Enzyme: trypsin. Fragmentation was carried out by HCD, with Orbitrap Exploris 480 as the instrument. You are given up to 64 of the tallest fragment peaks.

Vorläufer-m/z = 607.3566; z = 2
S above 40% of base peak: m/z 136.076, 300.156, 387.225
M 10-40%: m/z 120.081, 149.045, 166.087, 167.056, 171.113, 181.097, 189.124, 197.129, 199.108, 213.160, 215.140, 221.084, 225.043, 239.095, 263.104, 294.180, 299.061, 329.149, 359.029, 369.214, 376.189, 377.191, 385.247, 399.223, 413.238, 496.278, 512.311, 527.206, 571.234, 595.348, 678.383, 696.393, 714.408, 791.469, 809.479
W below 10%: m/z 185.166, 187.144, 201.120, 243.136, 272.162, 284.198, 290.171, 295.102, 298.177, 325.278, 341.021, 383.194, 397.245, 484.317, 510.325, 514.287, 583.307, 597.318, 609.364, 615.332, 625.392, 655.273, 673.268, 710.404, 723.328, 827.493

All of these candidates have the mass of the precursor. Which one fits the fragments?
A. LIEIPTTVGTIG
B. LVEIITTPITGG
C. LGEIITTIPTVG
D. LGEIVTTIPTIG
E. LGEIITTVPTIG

D, peptide LGEIVTTIPTIG. Series b and y, matched ions: 2 for A, 1 for B, 3 for C, 9 for D and 7 for E.

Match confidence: 99%
Ion assignments: 189.12 (y2 +IG) | 290.17 (y3 +T) | 387.23 (y4 +P) | 171.11 (b2 +LG) | 300.16 (b3 +E) | 413.24 (b4 +I) | 512.31 (b5 +V) | 714.41 (b7 +TT) | 827.49 (b8 +I) | 369.21 (y4-18) | 595.35 (b6-18) | 696.39 (b7-18) | 809.48 (b8-18) | 272.16 (a3) | 385.25 (a4) | 484.32 (a5) | 399.22 (internal GEIV)